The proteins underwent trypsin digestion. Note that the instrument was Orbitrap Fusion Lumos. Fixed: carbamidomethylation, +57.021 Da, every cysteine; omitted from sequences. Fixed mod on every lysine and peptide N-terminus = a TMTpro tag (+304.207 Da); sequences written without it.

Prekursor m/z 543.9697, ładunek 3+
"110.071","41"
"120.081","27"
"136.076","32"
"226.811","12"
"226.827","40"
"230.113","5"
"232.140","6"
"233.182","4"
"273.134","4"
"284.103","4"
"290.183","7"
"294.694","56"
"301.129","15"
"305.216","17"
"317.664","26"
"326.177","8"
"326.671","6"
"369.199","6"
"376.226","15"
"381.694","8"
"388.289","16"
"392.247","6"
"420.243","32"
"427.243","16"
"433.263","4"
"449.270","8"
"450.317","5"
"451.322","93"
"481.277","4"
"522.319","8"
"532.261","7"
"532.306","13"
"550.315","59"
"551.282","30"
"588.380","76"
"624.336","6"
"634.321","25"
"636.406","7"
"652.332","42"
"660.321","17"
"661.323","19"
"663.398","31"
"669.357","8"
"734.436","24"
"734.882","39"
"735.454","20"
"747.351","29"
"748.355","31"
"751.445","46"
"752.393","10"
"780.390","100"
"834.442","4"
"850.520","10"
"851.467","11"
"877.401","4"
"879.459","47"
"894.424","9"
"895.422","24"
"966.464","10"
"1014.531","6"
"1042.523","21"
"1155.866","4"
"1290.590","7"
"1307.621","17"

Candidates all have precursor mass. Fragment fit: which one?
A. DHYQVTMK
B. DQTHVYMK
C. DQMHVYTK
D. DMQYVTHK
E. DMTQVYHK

E = DMTQVYHK. Matched b and y fragment ions: 2 for A, 2 for B, 2 for C, 6 for D and 12 for E.

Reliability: 99%
Assigned peaks: 451.32 = y1; 588.38 = y2; 294.69 = y2^2+; 751.45 = y3; 376.23 = y3^2+; 850.52 = y4; 420.24 = b1; 551.28 = b2; 652.33 = b3; 780.39 = b4; 879.46 = b5; 1042.52 = b6; 481.28 = y5-17^2+; 634.32 = b3-18; 392.25 = a1; 624.34 = a3; 752.39 = a4; 851.47 = a5; 1014.53 = a6; 230.11 = int(TQ); 273.13 = int(YH-28); 301.13 = int(YH); 110.07 = imm. H; 136.08 = imm. Y; 305.22 = tag ion
Probable second peptide in the scan: SGTIAFSGAYHGR (3+, m/z 543.29): 232.14 = y2; 369.20 = y3; 449.27 = b2; 532.26 = y4; 550.32 = b3; 660.32 = y6; 663.40 = b4; 734.44 = b5; 747.35 = y7; 894.42 = y8